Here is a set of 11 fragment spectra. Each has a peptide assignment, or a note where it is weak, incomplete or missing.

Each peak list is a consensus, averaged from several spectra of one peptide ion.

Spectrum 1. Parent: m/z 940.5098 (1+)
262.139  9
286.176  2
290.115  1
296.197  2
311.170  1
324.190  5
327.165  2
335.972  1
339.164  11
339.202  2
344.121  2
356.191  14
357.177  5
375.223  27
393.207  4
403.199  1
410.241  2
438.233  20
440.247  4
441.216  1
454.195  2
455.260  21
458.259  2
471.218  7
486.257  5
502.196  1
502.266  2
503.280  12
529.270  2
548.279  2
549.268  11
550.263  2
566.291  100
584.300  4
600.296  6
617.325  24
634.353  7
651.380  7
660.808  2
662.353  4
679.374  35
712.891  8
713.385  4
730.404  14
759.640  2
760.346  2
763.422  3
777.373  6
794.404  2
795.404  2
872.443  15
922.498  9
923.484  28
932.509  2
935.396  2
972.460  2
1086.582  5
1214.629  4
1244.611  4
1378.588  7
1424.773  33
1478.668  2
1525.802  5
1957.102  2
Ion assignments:
b5	566.291
b6	679.374
p-NH3	923.484
y3	375.223
y5	617.325
internal VLNQ	455.260
b4	438.233
y6	730.404
internal LNQ	356.191
y4	503.280
b5-NH3	549.268
p-H2O	922.498
y2	262.139
a6	651.380
internal NQID	471.218
y5-NH3	600.296
b7-NH3	777.373
b3	324.190
internal QID	357.177
y4-NH3	486.257
b6-NH3	662.353
y6-NH3	713.385
b7 iso1	795.404
b7	794.404
a4	410.241
b5-H2O	548.279
b5-NH3 iso1	550.263
a3	296.197
Top candidate: Q(pyro)VLNQIDK (0.99)
Modified residues: cyclisation to pyroglutamate on Q1; Bond coverage: 6 of 7; Organism: Mus musculus; Order taken from the database: Q1-V2

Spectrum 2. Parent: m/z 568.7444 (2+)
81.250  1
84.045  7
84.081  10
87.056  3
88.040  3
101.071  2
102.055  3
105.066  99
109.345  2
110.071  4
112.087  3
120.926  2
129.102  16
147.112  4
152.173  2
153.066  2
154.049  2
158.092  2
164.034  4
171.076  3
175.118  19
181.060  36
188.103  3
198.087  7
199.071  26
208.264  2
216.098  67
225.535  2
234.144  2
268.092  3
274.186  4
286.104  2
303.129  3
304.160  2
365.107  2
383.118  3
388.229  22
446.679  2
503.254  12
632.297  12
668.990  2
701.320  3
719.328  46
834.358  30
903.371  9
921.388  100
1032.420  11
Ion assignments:
y8	921.388
b2	216.098
y6	719.328
y7	834.358
b2-NH3	199.071
y3	388.229
y1	175.118
y4	503.254
y5	632.297
y9-NH3	1032.420
y8-H2O	903.371
imm E-H2O	84.045
b2-H2O	198.087
y2	274.186
imm D	88.040
b3	303.129
imm E	102.055
a2	188.103
y6-H2O	701.320
imm R-NH3	112.087
imm N	87.056
y1-NH3	158.092
b3-NH3	286.104
imm Q	101.071
Top candidate: SQSDSEDNVR (0.99)
Modified residues: none; Bond coverage: 8 of 9; Organism: Mus musculus; Order taken from the database: S1-Q2

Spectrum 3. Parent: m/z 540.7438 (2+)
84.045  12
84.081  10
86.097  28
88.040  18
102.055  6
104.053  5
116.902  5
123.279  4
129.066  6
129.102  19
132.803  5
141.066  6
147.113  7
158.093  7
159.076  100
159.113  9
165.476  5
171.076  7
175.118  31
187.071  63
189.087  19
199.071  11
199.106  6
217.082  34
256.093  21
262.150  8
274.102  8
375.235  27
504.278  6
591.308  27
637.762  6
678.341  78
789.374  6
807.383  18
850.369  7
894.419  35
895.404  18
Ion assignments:
a2	159.076
y6	678.341
b2	187.071
y8	894.419
internal SE	217.082
y1	175.118
imm L/I	86.097
y3	375.235
y5	591.308
b3-H2O	256.093
internal SE-CO	189.087
a1	88.040
y7	807.383
imm E-H2O	84.045
internal SE-H2O	199.071
b3	274.102
y2	262.150
y1-NH3	158.093
y4	504.278
imm E	102.055
y7-H2O	789.374
Top candidate: DASESSELSR (0.99)
Modified residues: none; Bond coverage: 8 of 9; Organism: Mus musculus; Order taken from the database: D1-A2

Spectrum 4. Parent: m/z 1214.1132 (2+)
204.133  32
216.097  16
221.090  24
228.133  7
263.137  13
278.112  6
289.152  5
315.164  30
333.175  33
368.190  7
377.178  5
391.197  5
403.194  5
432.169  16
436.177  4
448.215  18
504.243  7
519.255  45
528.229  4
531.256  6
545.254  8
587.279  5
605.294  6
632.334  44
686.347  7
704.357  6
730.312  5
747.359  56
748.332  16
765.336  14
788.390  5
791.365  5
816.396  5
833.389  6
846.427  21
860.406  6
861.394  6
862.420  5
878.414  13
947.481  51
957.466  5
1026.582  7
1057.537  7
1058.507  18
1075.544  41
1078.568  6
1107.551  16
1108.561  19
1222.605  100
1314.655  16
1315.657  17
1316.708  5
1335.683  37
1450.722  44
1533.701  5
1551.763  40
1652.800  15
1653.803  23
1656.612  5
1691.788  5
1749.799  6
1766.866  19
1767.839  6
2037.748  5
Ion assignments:
y10	1222.605
y6	747.359
y8	947.481
y4	519.255
y5	632.334
y12	1450.722
y9	1075.544
y13	1551.763
y11	1335.683
y3	333.175
y2	204.133
y3-H2O	315.164
internal YG	221.090
y14 iso1	1653.803
y7	846.427
y9-NH3	1058.507
y14	1652.800
internal VY	263.137
internal DIFQ	504.243
y9-H2O	1057.537
internal FQT	377.178
Top candidate: AEVYGVRTTDIFQTVDLWEGK (0.99)
Modified residues: none; Bond coverage: 13 of 20; Organism: Mus musculus; Order taken from the database: A1-R7, G20-K21

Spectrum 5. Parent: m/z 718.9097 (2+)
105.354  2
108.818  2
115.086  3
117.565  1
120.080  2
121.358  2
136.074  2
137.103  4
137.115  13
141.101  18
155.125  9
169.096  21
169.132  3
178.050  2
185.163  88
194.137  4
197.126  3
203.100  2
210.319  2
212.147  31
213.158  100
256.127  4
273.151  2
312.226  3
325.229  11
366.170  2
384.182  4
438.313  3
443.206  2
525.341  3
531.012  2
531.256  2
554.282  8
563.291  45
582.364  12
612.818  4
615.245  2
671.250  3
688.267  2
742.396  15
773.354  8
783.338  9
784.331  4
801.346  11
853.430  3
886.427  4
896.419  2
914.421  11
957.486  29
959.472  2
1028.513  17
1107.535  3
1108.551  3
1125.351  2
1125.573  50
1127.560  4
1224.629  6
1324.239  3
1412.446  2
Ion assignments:
b2	213.158
a2	185.163
y9	1125.573
y9 2+	563.291
y7	957.486
internal PA	169.096
internal PA-CO	141.101
y8	1028.513
y9-H2O 2+	554.282
y10	1224.629
internal APS	256.127
internal APSQ	384.182
y10 2+	612.818
y9-NH3	1108.551
y9-H2O	1107.535
internal VP-CO	169.132
b3	312.226
internal VP	197.126
Top candidate: LVVPAPSQQWRR (0.90)
Modified residues: none; Bond coverage: 4 of 11; Organism: Mus musculus; Order taken from the database: L1-V2, P6-R12

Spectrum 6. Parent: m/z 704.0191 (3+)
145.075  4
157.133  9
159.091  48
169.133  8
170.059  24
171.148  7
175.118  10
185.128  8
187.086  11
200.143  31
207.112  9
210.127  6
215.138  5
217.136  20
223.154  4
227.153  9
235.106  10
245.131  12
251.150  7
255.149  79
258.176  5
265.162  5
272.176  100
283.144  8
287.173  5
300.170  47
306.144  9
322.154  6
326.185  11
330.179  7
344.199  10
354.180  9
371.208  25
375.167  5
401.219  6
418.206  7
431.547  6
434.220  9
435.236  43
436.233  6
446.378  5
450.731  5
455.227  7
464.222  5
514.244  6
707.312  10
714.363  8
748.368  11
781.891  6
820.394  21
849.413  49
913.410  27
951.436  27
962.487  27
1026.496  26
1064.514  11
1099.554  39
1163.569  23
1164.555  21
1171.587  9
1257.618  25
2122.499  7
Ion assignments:
a2	272.176
y7-CH4SO	849.413
imm W	159.091
b2	300.170
y3	435.236
y9-CH4SO	1099.554
y7	913.410
y17 2+	962.487
y8	1026.496
y11-CH4SO	1257.618
b3	371.208
y6-CH4SO	748.368
y1	175.118
internal SFA	306.144
b13-H2O 2+	714.363
y3-NH3	418.206
y3 iso1	436.233
Top candidate: WLAISFASAHLTM(ox)TEPYR (0.90)
Modified residues: oxidation on M13; Bond coverage: 7 of 17; Organism: Mus musculus; Order taken from the database: I4-H10, T12-E15, P16-Y17

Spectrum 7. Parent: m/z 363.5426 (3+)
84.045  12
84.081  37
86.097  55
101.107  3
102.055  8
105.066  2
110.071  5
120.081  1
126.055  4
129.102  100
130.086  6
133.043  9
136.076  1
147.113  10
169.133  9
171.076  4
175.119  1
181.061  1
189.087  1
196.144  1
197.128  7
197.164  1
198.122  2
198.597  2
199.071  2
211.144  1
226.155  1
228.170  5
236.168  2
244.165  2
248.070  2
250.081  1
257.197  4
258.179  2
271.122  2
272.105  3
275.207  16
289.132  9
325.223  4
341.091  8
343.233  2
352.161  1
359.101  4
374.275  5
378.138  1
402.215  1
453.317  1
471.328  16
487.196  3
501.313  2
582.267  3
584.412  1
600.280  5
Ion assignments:
y1-H2O	129.102
imm L/I	86.097
imm K-NH3	84.081
y2	275.207
y4	471.328
imm E-H2O	84.045
y1	147.113
imm C(cam)	133.043
a1	102.055
y1-NH3	130.086
b5-H2O	600.280
y3	374.275
b3-H2O	359.101
y2-H2O	257.197
internal PVK	325.223
b4-H2O	487.196
imm K	101.107
b2-H2O	199.071
y2-NH3	258.179
y4 2+	236.168
y5	584.412
a2	189.087
internal C(cam)KL	402.215
y4-H2O	453.317
Top candidate: ESC(cam)KLPVKK (0.99)
Modified residues: carbamidomethylation on C3; Bond coverage: 5 of 8; Organism: Mus musculus; Order taken from the database: E1-K4

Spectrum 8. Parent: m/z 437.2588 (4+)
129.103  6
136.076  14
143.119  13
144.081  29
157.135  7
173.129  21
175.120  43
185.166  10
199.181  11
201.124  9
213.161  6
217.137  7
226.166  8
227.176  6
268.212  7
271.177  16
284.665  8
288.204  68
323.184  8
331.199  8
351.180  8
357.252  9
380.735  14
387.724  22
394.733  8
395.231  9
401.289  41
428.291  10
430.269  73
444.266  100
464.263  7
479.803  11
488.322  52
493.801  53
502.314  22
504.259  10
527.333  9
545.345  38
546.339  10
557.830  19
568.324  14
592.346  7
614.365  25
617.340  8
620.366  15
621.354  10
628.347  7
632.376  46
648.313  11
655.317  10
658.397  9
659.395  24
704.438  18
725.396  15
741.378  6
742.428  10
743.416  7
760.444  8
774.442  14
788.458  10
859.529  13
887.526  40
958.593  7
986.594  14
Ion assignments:
b9 2+	444.266
y2	288.204
b10 2+	493.801
y4	488.322
y6	632.376
y1	175.120
y3	401.289
b9	887.526
y5	545.345
y6-H2O	614.365
b8 2+	387.724
internal SI-CO	173.129
b11 2+	557.830
y2-NH3	271.177
b6	620.366
b10	986.594
b8	774.442
a9	859.529
internal II-CO	199.181
y5 iso1	546.339
internal IV-CO	185.166
y7-H2O	742.428
y5-H2O	527.333
internal SI	201.124
a4	323.184
b4	351.180
y7-NH3	743.416
b5	464.263
b12-H2O 2+	592.346
a10	958.593
internal IV	213.161
a2	129.103
internal II	227.176
Top candidate: VGGHLRPGIVQSGSIIR (0.99)
Modified residues: none; Bond coverage: 12 of 16; Order taken from the database: V1-H4, P7-G8

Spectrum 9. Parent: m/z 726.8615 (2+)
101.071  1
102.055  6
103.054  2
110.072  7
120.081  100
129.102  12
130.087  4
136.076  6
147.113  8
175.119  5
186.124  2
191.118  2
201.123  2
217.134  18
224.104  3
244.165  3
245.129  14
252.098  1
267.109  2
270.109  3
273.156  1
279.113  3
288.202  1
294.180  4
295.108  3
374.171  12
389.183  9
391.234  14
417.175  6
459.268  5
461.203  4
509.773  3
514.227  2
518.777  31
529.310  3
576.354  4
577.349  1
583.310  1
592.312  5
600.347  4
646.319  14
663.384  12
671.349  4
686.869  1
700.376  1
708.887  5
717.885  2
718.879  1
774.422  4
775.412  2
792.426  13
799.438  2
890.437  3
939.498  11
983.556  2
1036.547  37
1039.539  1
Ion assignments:
imm F	120.081
y9	1036.547
y9 2+	518.777
internal FP-CO	217.134
y3	391.234
internal FP	245.129
internal PFESGK	646.319
y7	792.426
y6	663.384
internal PFE	374.171
y1-H2O	129.102
y8	939.498
a4	389.183
y1	147.113
b4	417.175
imm E	102.055
y10 2+	592.312
y7-H2O	774.422
y1-NH3	130.087
y12 2+	671.349
internal PFES	461.203
y5	576.354
y2	294.180
b3	270.109
y9-H2O 2+	509.773
internal GK	186.124
y7-H2O iso1	775.412
b5	514.227
b3-H2O	252.098
internal SGK	273.156
y5 iso1	577.349
y10-H2O 2+	583.310
Top candidate: Q(pyro)SAFPFESGKPFK (0.99)
Modified residues: cyclisation to pyroglutamate on Q1; Bond coverage: 10 of 12; Organism: Mus musculus; Order taken from the database: S2-A3, G9-K10

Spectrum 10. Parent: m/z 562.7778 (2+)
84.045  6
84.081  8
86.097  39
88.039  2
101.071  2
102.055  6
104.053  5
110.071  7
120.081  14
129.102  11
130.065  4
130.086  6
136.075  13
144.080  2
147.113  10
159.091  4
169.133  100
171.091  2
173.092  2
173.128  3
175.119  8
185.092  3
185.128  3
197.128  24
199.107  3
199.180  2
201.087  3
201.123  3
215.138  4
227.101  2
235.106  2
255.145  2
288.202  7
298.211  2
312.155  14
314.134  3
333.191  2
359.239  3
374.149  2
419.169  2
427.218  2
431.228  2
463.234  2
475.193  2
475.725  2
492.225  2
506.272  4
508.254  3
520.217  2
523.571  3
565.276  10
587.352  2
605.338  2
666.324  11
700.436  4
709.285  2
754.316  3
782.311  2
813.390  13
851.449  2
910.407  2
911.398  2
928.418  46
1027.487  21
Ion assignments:
a2	169.133
y7	928.418
b2	197.128
y8	1027.487
imm F	120.081
b3	312.155
y6	813.390
imm Y	136.075
y5	666.324
y1	175.119
y4-H2O	492.225
b8 2+	475.725
y7-H2O	910.407
y7-NH3	911.398
imm D	88.039
Top candidate: PVDFRDYGR (0.98)
Modified residues: none; Bond coverage: 5 of 8; Organism: Mus musculus; Order taken from the database: R5-G8

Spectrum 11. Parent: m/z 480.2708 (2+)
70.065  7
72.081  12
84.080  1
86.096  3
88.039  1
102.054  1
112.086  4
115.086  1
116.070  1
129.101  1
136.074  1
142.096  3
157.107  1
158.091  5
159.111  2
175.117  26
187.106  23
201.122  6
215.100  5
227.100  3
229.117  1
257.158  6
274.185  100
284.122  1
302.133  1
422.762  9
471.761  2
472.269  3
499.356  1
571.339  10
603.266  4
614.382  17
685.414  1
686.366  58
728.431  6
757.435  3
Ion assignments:
y2	274.185
b6	686.366
y1	175.117
internal DV-CO	187.106
imm V	72.081
y2-NH3	257.158
internal ID-CO	201.122
y1-NH3	158.091
internal DV	215.100
imm R-NH3	112.086
imm L/I	86.096
p-NH3 2+	471.761
imm D	88.039
y1-H2O	157.107
internal ID	229.117
Top candidate: C(cam)IDVVVVR (0.45); RSAKQDVR (0.10); anything else (0.45)
Different peptides fit this precursor.

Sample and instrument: The analysed material came from Mus musculus. For these spectra the fragmentation method was HCD.